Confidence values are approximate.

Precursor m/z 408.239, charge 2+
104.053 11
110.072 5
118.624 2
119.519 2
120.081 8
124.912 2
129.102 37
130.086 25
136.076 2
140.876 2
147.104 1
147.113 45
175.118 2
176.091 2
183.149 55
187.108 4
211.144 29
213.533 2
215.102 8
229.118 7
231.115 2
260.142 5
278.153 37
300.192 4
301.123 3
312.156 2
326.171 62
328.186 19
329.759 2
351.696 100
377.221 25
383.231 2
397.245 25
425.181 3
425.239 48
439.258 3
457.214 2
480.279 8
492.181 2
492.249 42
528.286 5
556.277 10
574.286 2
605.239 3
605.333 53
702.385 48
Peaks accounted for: y1 at 147.113 | y2 at 278.153 | y3 at 377.221 | y4 at 492.249 | y5 at 605.333 | y6 at 702.385 | y6²⁺ at 351.696 | b2 at 211.144 | b4 at 439.258 | y1-H2O at 129.102 | y1-NH3 at 130.086 | y2-H2O at 260.142 | a2 at 183.149 | int. DV-CO at 187.108 | int. DV at 215.102 | int. LD at 229.118 | int. VM at 231.115 | int. PLD at 326.171 | int. LDV at 328.186 | int. PLDV at 425.239 | int. PLDVM at 556.277 | immonium M at 104.053
Best candidate: LPLDVMK
Conf.: high, 99%
Competing matches: n/a
Modified residues: none
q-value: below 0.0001
Order not shown by the fragments: none

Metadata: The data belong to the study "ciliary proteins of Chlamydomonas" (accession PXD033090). Organism: Chlamydomonas reinhardtii. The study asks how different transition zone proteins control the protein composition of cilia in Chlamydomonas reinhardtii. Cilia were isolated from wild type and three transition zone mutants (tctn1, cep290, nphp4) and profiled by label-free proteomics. The sample: strain: 21gr (CC-1690, mt+); genotype: wild type; material: cilia. Cleaved with trypsin. How were the spectra acquired? On Q Exactive HF, using HCD.